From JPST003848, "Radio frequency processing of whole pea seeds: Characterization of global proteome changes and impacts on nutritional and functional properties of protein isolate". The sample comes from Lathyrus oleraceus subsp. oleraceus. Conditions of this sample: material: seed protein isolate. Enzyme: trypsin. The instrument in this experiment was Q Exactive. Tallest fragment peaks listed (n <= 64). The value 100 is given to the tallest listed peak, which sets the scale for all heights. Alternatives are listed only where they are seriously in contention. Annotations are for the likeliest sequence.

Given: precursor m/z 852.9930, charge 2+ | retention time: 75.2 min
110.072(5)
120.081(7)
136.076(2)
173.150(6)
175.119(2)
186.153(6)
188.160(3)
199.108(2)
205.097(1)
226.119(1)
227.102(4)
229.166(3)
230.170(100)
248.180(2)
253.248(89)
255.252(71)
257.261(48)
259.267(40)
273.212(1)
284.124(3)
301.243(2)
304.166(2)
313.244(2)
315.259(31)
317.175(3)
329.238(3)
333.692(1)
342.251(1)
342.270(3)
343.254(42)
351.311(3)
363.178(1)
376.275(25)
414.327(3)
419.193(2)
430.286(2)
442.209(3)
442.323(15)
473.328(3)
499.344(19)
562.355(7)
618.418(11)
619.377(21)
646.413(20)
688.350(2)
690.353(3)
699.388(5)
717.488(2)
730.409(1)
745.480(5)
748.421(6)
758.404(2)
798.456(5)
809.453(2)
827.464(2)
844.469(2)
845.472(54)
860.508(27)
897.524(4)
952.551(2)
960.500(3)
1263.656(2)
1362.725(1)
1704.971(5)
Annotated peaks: y1 (376.275), y2 (562.355), y3 (619.377), y4 (748.421), y5 (845.472), y6 (960.500), y9 (1263.656), y10 (1362.725), b1 (343.254), b2 (442.323), b3 (499.344), b4 (646.413), b5 (745.480), b6 (860.508), y4-H2O (730.409), y5-H2O (827.464), a1 (315.259), a2 (414.327), a4 (618.418), a5 (717.488), precursor-NH3^2 (844.469), precursor (1704.971), internal-PEG (284.124), internal-VGF (304.166), internal-GFVD (419.193), immonium F (120.081), whole tag (230.170)
Potential peptides:
1. [+229.1629]-IVGFVDPEGWK[+229.1629]	99%
PTMs: a TMT 6/10/11-plex tag on the N-terminus and a TMT 6/10/11-plex tag on K11
Monoisotopic mass: 1703.9652 Da
Mass error: +3.6 ppm
Intensity explained: 55%
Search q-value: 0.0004
From protein: lactoylglutathione lyase (KIW84_040171, A0A9D5AMM0)
Taxon: Pisum sativum
Neutral mass: 1703.971 Da
Residues the ladder does not order: none